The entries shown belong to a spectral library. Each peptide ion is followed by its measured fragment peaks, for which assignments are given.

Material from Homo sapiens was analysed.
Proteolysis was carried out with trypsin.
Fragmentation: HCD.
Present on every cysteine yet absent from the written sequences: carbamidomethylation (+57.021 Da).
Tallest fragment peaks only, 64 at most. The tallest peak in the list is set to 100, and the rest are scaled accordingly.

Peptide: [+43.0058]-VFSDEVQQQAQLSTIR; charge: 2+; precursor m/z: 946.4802
120.0808:26% "F immonium"
143.0813:14% "b1"
175.1189:32% "y1"
203.0664:11% "SD internal"
207.1130:6% "FS-CO internal"
235.1080:10% "FS internal"
240.0979:7%
245.0770:21% "DE internal"
257.1245:9% "QQ internal"
288.2034:14% "y2"
290.1497:29% "b2"
332.1091:26% "SDE internal"
332.1249:17% "FSD-H2O internal"
344.1458:7% "DEV internal"
350.1349:24% "FSD internal"
368.1566:7%
377.1828:6% "b3"
389.2508:21% "y3"
431.1779:8% "SDEV internal"
439.1951:8%
451.1823:11%
461.1645:11%
474.1996:9% "b4-H2O"
476.2824:45% "y4"
479.1769:48% "FSDE internal"
492.2090:15% "b4"
550.2529:10%
569.3050:6%
578.2454:15%
589.3662:32% "y5"
621.2504:21% "b5"
706.3077:6%
717.4244:31% "y6"
788.4626:50% "y7"
899.4966:5% "y8-NH3"
902.5218:8%
916.5220:43% "y8"
928.4937:15%
1026.5781:7% "y9-H2O"
1027.5536:15% "y9-NH3"
1044.5785:65% "y9"
1137.6226:6%
1154.6284:10% "y10-H2O"
1155.6067:20% "y10-NH3"
1172.6372:100% "y10"
1254.6920:5%
1271.7067:37% "y11"
1400.7465:13% "y12"
1515.7805:16% "y13"
1602.8087:12% "y14"
1749.9066:5%
P(correct): 99%